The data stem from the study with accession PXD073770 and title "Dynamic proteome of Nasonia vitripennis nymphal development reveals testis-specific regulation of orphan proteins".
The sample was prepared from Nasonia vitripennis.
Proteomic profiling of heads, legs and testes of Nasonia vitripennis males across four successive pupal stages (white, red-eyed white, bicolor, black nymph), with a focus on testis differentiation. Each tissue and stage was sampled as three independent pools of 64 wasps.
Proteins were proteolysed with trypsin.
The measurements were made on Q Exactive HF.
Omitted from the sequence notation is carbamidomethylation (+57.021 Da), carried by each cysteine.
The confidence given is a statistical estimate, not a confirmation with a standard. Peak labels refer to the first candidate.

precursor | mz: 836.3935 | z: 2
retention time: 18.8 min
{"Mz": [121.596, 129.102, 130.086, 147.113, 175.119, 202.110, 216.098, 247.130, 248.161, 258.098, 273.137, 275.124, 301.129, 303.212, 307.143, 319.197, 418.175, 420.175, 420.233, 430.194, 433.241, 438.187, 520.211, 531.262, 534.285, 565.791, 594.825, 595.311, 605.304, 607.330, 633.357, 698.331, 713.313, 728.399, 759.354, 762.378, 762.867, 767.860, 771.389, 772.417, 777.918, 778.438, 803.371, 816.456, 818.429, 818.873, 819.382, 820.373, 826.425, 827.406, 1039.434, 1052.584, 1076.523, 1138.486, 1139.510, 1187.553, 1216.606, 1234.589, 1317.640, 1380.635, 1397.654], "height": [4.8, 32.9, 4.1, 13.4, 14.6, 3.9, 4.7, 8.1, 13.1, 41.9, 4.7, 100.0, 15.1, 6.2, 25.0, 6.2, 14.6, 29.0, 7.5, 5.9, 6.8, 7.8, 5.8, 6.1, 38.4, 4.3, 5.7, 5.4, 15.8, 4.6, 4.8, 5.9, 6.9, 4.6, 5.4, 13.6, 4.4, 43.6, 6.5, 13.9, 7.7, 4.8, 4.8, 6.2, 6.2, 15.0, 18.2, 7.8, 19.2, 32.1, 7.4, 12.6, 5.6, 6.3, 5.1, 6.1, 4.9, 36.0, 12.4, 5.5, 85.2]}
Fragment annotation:
129.102 → y1-18
130.086 → y1-17
147.113 → y1
216.098 → int TN
247.130 → a2
248.161 → y2
273.137 → int HY-28
275.124 → b2
301.129 → int HY
319.197 → y3
420.175 → b3-18
433.241 → y4
438.187 → b3
520.211 → b9^2+
534.285 → y5
633.357 → y6
759.354 → y14-17^2+
767.860 → y14^2+
818.429 → y8
1039.434 → b9
1076.523 → y10
1138.486 → b10
1234.589 → y12
1380.635 → y13-17
1397.654 → y13
Peptide call: HHYSAEENAVTNATK
Certainty: very high
Mods: none
Chemical formula: C70H106N22O26
Monoisotopic mass: 1670.7649 Da
Precursor error: +4.5 ppm
Cleavages seen: 11 of 14
Order not shown by the fragments: S4-A5, N8-A9